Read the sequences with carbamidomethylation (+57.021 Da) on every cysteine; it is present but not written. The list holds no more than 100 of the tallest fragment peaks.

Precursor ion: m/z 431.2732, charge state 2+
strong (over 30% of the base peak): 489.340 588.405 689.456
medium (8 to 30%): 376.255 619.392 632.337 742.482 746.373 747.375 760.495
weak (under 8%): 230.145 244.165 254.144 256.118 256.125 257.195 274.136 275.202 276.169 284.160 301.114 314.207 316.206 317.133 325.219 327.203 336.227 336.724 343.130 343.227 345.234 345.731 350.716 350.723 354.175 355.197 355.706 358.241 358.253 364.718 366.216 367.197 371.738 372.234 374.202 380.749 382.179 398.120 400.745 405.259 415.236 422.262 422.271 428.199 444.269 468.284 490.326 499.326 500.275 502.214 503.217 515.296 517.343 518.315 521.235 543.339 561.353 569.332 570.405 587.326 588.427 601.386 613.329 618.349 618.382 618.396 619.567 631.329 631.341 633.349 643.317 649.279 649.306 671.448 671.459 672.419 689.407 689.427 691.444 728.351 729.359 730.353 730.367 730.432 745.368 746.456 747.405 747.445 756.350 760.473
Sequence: TATVLTKK
Confidence: very strong, 99%
Molecular formula: C38H72N10O12 | Error: -1.5 ppm | Bond coverage: 5 of 7 | From protein: Archaeal histone A (NEF87_000915, A0ABY6HML1) | Protein positions: 40-47 | Precursor neutral mass: 860.532 Da | Order taken from the database: T6-K8
Matched peaks: 256.125 b3-18, 257.195 y2-18, 274.136 b3, 314.207 int TVL, 336.227 y6-18^2, 336.724 y6-17^2, 345.234 y6^2, 355.197 b4-18, 358.241 y3-18, 371.738 y7-18^2, 372.234 y7-17^2, 376.255 y3, 380.749 y7^2, 422.271 precursor-18^2, 468.284 b5-18, 489.340 y4, 569.332 b6-18, 570.405 y5-18, 588.405 y5, 671.448 y6-18, 672.419 y6-17, 689.456 y6, 742.482 y7-18, 760.495 y7

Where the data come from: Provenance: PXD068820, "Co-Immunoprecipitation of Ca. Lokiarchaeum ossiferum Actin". Source organism: Candidatus Lokiarchaeum ossiferum. Conditions of this sample: material: formaldehyde-crosslinked cell lysate; treatment: IgG beads (control); extract: immunoprecipitation, on-bead digest. The digestion used trypsin. Acquisition was done on timsTOF HT.